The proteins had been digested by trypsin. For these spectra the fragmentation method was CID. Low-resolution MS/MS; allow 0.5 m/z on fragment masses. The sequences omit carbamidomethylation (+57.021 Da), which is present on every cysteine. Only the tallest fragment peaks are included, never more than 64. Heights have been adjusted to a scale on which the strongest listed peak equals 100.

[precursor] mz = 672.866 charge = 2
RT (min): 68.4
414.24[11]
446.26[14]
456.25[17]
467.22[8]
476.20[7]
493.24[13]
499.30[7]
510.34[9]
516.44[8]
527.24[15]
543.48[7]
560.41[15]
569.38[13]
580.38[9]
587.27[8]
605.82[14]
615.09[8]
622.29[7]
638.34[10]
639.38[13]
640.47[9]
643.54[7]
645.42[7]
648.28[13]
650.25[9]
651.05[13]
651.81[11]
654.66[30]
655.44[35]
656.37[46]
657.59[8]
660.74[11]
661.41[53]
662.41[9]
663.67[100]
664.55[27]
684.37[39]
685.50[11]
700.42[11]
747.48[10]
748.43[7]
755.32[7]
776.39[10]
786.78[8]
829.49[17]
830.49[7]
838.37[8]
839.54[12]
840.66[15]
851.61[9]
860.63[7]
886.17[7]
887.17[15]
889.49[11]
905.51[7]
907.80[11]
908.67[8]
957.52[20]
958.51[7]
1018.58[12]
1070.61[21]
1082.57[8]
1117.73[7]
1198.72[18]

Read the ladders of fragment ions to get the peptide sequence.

Converting the precursor at m/z 672.866 (2+) to neutral mass gives 1343.717 Da.

y fragments, read from the C-terminus, starting with one water and one proton (19.018):
y? 516.44: +497.42 = an unassigned stretch
y? 645.42: +128.98 = E
y? 889.49: +244.07 = a gap (could be D + E, or F + P, or L/I + M, or M(+15.99) + P, in either order)
y? 1117.73: +228.24 = a gap (could be D + L/I, or E + V, or M + P, or N + N, in either order)
End of the y ladder to MH+: 226.99 = a gap (could be A + R, or K/Q + V, or L/I + N, in either order)

We read the b series from the N-terminus, starting from a proton (1.007):
b? 456.25: +455.24 = an unassigned stretch
b? 587.27: +131.02 = M
b? 700.42: +113.15 = L/I
b? 829.49: +129.07 = E
b? 957.52: +128.03 = K/Q
b? 1070.61: +113.09 = L/I
b? 1198.72: +128.11 = K/Q
From the end of the b ladder to the whole peptide (MH+, less water): 127.99 = K/Q

Sequence with mass gaps: (226.99 Da)(228.24 Da)MLE(K/Q)L(K/Q)(K/Q). L is written for L/I.

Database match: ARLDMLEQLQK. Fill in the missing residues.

226.99 Da is AR, whose residues add up to 227.138.
228.24 Da is LD, whose residues add up to 228.111.
The whole peptide comes to 1343.723 Da, against 1343.717 measured.

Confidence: secure
Ions assigned:
516.44: y4
645.42: y5
889.49: y7
1117.73: y9
456.25: b4
587.27: b5
700.42: b6
829.49: b7
957.52: b8
1070.61: b9
1198.72: b10
499.30: y4-17
569.38: b5-18
663.67: precursor-18^2+
830.49: b7 isotope
958.51: b8 isotope